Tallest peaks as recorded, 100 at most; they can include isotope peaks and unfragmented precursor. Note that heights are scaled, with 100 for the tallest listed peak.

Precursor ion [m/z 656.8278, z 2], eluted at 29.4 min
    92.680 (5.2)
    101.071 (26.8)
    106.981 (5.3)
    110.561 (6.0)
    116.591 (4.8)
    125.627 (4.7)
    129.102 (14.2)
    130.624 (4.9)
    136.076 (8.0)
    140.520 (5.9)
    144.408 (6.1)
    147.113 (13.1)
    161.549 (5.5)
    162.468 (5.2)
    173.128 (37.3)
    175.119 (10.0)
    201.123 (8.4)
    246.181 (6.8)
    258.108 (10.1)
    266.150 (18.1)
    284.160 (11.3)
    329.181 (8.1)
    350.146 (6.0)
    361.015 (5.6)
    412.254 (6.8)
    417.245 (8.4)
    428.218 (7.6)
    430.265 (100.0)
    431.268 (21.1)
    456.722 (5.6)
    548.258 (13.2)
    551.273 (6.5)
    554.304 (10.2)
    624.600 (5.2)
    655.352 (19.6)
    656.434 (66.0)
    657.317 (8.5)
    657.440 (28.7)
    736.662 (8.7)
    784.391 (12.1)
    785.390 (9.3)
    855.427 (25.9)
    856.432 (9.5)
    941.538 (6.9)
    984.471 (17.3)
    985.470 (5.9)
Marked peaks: 175.119 y1; 417.245 y3; 554.304 y4; 784.391 y6; 855.427 y7; 428.218 y7++; 984.471 y8; 201.123 b2; 329.181 b3; 548.258 y9-NH3++; 173.128 a2; 101.071 immonium Q; 785.390 y6 iso1; 856.432 y7 iso1; 985.470 y8 iso1
First choice: SLQEAETHLER
Confidence: 0.99
Modified residues: none; Chemical formula: C54H89N17O21; Backbone bonds with an ion: 7 of 10; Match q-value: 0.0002; Protein match: SIS domain-containing protein (gckr, A0A671YWS5); Residues: 578-588

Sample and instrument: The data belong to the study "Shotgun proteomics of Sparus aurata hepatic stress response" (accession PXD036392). Sample species: Sparus aurata. The protease here was trypsin. Acquisition was done on Q Exactive.